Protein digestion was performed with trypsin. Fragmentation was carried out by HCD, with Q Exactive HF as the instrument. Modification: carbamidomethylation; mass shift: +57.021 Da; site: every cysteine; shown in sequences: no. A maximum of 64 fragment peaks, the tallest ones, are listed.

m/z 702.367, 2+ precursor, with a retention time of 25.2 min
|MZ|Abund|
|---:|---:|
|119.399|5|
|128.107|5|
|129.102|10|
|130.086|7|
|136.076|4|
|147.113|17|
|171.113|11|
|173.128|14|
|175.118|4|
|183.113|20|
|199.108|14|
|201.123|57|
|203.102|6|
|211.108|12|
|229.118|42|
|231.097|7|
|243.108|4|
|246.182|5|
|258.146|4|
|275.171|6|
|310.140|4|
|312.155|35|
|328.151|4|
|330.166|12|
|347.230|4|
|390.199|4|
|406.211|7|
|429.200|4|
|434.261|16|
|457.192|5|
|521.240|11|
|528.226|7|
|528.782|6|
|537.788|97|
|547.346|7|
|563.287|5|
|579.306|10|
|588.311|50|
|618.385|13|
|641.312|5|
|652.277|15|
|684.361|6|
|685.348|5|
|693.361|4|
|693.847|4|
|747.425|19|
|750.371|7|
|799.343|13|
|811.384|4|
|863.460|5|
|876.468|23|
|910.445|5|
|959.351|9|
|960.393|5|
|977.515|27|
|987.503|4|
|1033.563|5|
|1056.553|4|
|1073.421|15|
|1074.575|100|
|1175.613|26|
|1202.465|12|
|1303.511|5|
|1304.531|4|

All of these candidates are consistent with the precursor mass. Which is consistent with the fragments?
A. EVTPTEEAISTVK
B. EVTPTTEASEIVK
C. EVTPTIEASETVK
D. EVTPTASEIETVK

A fits best.

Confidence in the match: 0.99
Explained peaks:
- y1-H2O+, 129.10
- y1-NH3+, 130.09
- y1+, 147.11
- int TP-CO, 171.11
- int TP, 199.11
- a2+, 201.12
- int TE-CO, 203.10
- b2-H2O+, 211.11
- b2+, 229.12
- int TE, 231.10
- y2+, 246.18
- int PTE-H2O, 310.14
- b3-H2O+, 312.16
- int PTE, 328.15
- b3+, 330.17
- y3+, 347.23
- int TPTE, 429.20
- y4+, 434.26
- int PTEE, 457.19
- int PTEEA, 528.23
- y10-H2O++, 528.78
- y10++, 537.79
- y5+, 547.35
- y11-H2O++, 579.31
- y11++, 588.31
- y6+, 618.39
- int PTEEAI, 641.31
- precursor-H2O++, 693.36
- precursor-NH3++, 693.85
- y7+, 747.43
- y8+, 876.47
- y9+, 977.52
- y10-H2O+, 1056.55
- y10+, 1074.58
- y11+, 1175.61